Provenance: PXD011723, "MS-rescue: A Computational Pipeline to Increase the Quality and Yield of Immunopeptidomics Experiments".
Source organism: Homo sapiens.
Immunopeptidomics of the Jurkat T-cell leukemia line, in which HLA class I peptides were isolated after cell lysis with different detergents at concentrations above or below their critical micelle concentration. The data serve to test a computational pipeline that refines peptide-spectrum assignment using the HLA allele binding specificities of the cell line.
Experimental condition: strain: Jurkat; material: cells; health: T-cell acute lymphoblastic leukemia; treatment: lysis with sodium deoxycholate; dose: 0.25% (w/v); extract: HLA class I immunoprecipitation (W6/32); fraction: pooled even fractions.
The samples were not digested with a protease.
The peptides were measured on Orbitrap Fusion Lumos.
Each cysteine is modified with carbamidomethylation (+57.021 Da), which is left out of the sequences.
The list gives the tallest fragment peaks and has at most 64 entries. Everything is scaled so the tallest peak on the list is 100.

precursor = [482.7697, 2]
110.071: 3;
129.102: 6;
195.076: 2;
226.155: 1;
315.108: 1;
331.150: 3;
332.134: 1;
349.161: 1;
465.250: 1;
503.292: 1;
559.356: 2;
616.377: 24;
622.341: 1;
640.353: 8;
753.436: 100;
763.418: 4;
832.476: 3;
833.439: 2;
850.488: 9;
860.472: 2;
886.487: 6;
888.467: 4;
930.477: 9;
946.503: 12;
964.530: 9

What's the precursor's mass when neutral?
That works out to 963.525 Da: (m/z − 1.00728) × 2.

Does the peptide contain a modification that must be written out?
No, none.

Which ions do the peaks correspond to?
[(559.36, "y5"), (616.38, "y6"), (753.44, "y7"), (850.49, "y8"), (349.16, "b3"), (833.44, "b8"), (832.48, "y8-H2O"), (195.08, "b2-NH3"), (331.15, "b3-H2O"), (332.13, "b3-NH3"), (964.53, "parent"), (110.07, "immonium H")]

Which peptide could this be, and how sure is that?
NPHGARLSL [0.99]